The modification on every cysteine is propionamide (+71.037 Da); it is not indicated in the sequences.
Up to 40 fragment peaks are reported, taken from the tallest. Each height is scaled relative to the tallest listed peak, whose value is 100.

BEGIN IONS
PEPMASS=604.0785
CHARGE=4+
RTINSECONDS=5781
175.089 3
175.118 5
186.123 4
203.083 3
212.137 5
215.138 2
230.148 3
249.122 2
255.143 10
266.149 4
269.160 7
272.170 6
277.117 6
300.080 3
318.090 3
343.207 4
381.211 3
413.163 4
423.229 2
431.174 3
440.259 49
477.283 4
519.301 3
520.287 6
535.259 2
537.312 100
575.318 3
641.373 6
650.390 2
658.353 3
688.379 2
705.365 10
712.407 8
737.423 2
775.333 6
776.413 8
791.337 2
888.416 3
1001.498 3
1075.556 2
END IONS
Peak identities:
* 537.312 = y5
* 440.259 = y4
* 255.143 = y2-NH3
* 269.160 = y5²⁺
* 272.170 = y2
* 775.333 = b7
* 520.287 = y5-NH3
* 277.117 = internal FE
* 212.137 = internal TK-H2O
* 175.118 = y1
* 343.207 = y3
* 186.123 = internal GK
* 266.149 = internal PPA
* 230.148 = internal TK
* 888.416 = b8
* 1001.498 = b9
* 203.083 = b2
* 175.089 = a2
* 215.138 = internal LT
* 249.122 = internal FE-CO
* 423.229 = y4-NH3
* 650.390 = y6
* 737.423 = y7
Sequence: AMTKDNNLLGKFELTSIPPAPR
Estimated probability: 0.99
Elemental formula: C107H177N29O32S
Explained intensity: 77%
Bond coverage: 11 of 21
Source protein: Heat shock 70 kDa protein cognate 4 (A0A8R2A6W2)
Neutral mass: 2412.285 Da
Order taken from the database: A1-M2, T3-N7, G10-T15

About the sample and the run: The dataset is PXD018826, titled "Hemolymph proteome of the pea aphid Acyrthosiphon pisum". Derived from Acyrthosiphon pisum. Sample conditions: strain: LL01; material: hemolymph; extract: hemolymph supernatant, 2D gel spot, trypsin digest; fraction: 2D gel spot 7. The peptides come from proteins digested with trypsin. The mass spectrometer used for acquisition was Q Exactive.